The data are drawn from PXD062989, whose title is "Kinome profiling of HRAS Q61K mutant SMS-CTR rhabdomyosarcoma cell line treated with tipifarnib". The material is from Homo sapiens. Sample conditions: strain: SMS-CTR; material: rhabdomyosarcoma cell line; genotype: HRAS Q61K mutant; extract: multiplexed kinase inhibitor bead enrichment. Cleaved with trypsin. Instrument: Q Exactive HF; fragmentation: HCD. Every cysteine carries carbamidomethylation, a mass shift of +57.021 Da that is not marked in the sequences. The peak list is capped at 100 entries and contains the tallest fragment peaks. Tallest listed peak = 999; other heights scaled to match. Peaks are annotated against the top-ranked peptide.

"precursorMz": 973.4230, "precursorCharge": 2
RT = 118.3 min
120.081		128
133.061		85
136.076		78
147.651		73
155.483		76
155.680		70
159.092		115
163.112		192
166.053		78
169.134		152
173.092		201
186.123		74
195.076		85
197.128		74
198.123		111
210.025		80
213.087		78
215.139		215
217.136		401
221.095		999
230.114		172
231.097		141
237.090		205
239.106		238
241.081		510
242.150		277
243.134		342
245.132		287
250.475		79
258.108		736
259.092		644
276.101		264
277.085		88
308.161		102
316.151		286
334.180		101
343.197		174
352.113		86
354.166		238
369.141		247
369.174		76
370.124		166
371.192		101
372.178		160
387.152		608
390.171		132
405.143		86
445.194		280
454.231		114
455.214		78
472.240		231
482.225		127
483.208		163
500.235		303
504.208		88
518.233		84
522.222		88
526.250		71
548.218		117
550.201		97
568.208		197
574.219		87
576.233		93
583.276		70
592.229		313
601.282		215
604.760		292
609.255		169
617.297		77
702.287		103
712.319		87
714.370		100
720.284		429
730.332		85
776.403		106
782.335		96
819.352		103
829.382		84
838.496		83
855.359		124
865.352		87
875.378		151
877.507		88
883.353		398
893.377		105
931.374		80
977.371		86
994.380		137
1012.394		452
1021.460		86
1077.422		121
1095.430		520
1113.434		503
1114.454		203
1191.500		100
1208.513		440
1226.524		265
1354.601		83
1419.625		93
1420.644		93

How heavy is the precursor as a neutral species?
Result 1944.831 Da; calc: (m/z − 1.00728) × 2.

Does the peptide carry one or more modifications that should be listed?
Yep: oxidation on M5.

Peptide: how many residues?
Its length is 16 residues.

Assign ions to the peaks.
221.095 -> y2 +MA | 334.180 -> y3 +L | 316.151 -> b3 +SDL | 445.194 -> b4 +E | 592.229 -> b5 +M[Oxidation] | 720.284 -> b6 +Q | 883.353 -> b7 +Y | 1012.394 -> b8 +E | 1113.434 -> b9 +T | 1226.524 -> b10 +L | 574.219 -> b5-H2O | 819.352 -> b7-CH4SO | 994.380 -> b8-H2O | 1095.430 -> b9-H2O | 1208.513 -> b10-H2O | 1419.625 -> b12-CH4SO | 855.359 -> a7 | 343.197 -> internal TLQ | 354.166 -> internal EEL-H2O | 369.141 -> internal QEE-H2O | 371.192 -> internal LQE | 372.178 -> internal EEL | 387.152 -> internal QEE | 390.171 -> internal LEM[Oxidation] | 405.143 -> internal EM[Oxidation]Q | 472.240 -> internal ETLQ | 500.235 -> internal LQEE | 518.233 -> internal LEM[Oxidation]Q | 522.222 -> internal QYET | 568.208 -> internal EM[Oxidation]QY | 136.076 -> imm Y

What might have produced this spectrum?
SDLEM[Oxidation]QYETLQEELMA
Certainty: very strong

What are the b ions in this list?
b3, b4, b5, b6, b7, b8, b9 and b10.

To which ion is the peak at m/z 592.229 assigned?
The peak at m/z 592.229 is the ion b5, which here means the first 5 residues (SDLEM), charge 1+.

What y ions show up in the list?
y2 and y3.